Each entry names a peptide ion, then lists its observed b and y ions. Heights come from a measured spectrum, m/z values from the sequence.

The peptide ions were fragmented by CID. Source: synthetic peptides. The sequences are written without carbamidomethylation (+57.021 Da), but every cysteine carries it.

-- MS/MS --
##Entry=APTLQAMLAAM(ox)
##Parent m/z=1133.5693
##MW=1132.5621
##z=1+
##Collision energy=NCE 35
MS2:
511.29: 6 (b5),
552.25: 3 (y5),
582.32: 8 (b6),
623.29: 4 (y6),
713.37: 16 (b7),
751.35: 5 (y7),
826.45: 56 (b8),
864.43: 2 (y8),
897.49: 100 (b9),
968.52: 89 (b10),
1062.53: 2 (y10)

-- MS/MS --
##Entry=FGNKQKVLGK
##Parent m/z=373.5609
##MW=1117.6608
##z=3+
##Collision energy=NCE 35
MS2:
147.11: 10 (y1),
159.11: 1 (y3++),
204.13: 15 (y2),
205.10: 13 (b2),
208.65: 5 (y4++),
272.69: 5 (y5++),
288.15: 2 (b5++),
317.22: 43 (y3),
319.14: 6 (b3),
336.72: 3 (y6++),
352.20: 29 (b6++),
400.77: 5 (y7++),
401.73: 38 (b7++),
416.29: 37 (y4),
447.24: 6 (b4),
457.79: 26 (y8++),
458.27: 24 (b8++),
486.78: 100 (b9++),
544.38: 6 (y5),
575.29: 9 (b5),
672.44: 3 (y6),
703.39: 5 (b6),
802.46: 1 (b7)

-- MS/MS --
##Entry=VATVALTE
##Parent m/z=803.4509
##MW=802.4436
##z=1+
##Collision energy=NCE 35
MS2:
272.16: 4 (b3),
371.23: 6 (b4),
433.23: 12 (y4),
442.27: 31 (b5),
532.30: 12 (y5),
555.35: 100 (b6),
633.35: 14 (y6),
656.40: 61 (b7)

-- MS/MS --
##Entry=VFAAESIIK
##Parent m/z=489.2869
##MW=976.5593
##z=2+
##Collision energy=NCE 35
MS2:
247.14: 34 (b2),
318.18: 8 (b3),
389.22: 3 (b4),
439.75: 3 (y8++),
460.31: 3 (y4),
518.26: 2 (b5),
589.36: 7 (y5),
660.39: 15 (y6),
731.43: 100 (y7),
831.46: 2 (b8),
878.50: 5 (y8)

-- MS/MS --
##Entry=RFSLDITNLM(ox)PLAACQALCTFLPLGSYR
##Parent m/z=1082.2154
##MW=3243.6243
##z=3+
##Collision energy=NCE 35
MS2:
482.24: 4 (y4),
504.29: 1 (b4),
595.32: 2 (y5),
619.32: 3 (b5),
692.37: 100 (y6),
732.40: 3 (b6),
744.90: 2 (b13++),
763.40: 1 (y13++),
780.42: 2 (b14++),
805.46: 27 (y7),
833.45: 3 (b7),
878.93: 2 (y15++),
914.45: 1 (y16++),
924.46: 2 (b16++),
947.49: 3 (b8),
952.53: 16 (y8),
959.98: 13 (b17++),
970.99: 2 (y17++),
1016.52: 18 (b18++),
1019.52: 22 (y18++),
1053.57: 13 (y9),
1060.58: 11 (b9),
1093.03: 2 (y19++),
1096.54: 2 (b19++),
1147.06: 7 (b20++),
1206.60: 5 (y21++),
1207.61: 23 (b10),
1213.60: 22 (y10),
1220.59: 24 (b21++),
1257.12: 2 (y22++),
1277.14: 74 (b22++),
1313.66: 2 (y23++),
1325.66: 3 (b23++),
1326.69: 9 (y11),
1371.18: 2 (y24++),
1382.21: 8 (b24++),
1397.72: 5 (y12),
1410.72: 3 (b25++),
1417.75: 3 (b12),
1454.23: 4 (b26++),
1488.79: 3 (b13),
1525.78: 2 (y13),
1535.76: 1 (b27++),
1559.83: 3 (b14),
1685.81: 2 (y14),
1756.85: 2 (y15),
1827.89: 1 (y16)

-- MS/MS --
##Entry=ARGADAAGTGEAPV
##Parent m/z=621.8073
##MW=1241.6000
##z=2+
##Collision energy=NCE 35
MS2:
215.14: 36 (y2),
286.18: 10 (y3),
415.22: 2 (y4),
471.23: 5 (b5),
472.24: 6 (y5),
479.22: 5 (b11++),
514.74: 17 (b12++),
542.27: 6 (b6),
563.27: 11 (b13++),
573.29: 5 (y6),
586.29: 4 (y13++),
613.31: 14 (b7),
630.31: 2 (y7),
670.33: 4 (b8),
701.35: 3 (y8),
771.37: 11 (b9),
772.38: 7 (y9),
828.40: 4 (b10),
957.44: 21 (b11),
958.45: 8 (y11),
1028.48: 100 (b12)

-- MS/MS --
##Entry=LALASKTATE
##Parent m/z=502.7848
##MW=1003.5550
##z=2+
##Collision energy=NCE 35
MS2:
148.06: 3 (y1),
185.13: 32 (b2),
249.11: 11 (y2),
298.21: 25 (b3),
320.15: 1 (y3),
343.22: 2 (b7++),
369.25: 32 (b4),
378.73: 2 (b8++),
410.72: 62 (y8++),
421.19: 8 (y4),
429.26: 10 (b9++),
446.24: 8 (y9++),
456.28: 14 (b5),
549.29: 31 (y5),
584.38: 9 (b6),
636.32: 100 (y6),
685.42: 4 (b7),
707.36: 78 (y7),
756.46: 16 (b8),
820.44: 85 (y8),
857.51: 24 (b9),
891.48: 6 (y9)

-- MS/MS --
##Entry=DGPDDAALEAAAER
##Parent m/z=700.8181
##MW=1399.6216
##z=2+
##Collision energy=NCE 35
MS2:
270.11: 3 (b3),
304.16: 13 (y2),
375.20: 22 (y3),
385.14: 7 (b4),
446.24: 57 (y4),
451.24: 1 (y9++),
500.16: 6 (b5),
508.75: 6 (y10++),
517.27: 3 (y5),
566.27: 2 (y11++),
571.20: 18 (b6),
614.79: 5 (y12++),
642.24: 21 (b7),
643.30: 13 (y13++),
646.32: 1 (y6),
755.32: 2 (b8),
759.40: 100 (y7),
830.44: 56 (y8),
884.36: 2 (b9),
901.47: 2 (y9),
955.40: 21 (b10),
1026.44: 12 (b11),
1097.47: 7 (b12),
1226.52: 8 (b13)